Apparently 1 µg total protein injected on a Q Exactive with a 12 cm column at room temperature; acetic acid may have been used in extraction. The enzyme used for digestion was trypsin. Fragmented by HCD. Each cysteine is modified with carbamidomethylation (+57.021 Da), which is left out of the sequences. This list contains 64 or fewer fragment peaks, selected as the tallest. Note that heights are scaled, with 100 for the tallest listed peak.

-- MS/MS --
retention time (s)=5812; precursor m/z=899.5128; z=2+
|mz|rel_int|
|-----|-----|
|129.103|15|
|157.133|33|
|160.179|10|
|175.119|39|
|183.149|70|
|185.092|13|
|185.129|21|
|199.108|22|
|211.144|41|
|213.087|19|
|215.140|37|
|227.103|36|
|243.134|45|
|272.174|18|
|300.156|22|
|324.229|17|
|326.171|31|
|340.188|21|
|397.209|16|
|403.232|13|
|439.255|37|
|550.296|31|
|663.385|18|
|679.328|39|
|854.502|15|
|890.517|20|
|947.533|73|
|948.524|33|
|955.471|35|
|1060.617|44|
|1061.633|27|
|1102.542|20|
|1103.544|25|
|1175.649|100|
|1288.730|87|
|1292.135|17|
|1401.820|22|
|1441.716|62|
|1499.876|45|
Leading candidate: AIDPIIDLGNLLFIDR (prob. 99%)
Mods: none
Formula: C83H136N20O24
Calculated monoisotopic mass: 1797.0036 Da
Precursor mass error: +4.1 ppm
Bonds covered: 12 of 15
Annotated peaks:
- 157.133: a2+
- 175.119: y1+
- 183.149: PI-CO internal
- 185.092: DP-CO internal
- 185.129: b2+
- 211.144: PI internal
- 213.087: DP internal
- 300.156: b3+
- 324.229: PII internal
- 326.171: IDP internal
- 397.209: b4+
- 403.232: y3+
- 439.255: IDPI internal
- 550.296: y4+
- 663.385: y5+
- 890.517: y7+
- 947.533: y8+
- 1060.617: y9+
- 1175.649: y10+
- 1288.730: y11+
- 1401.820: y12+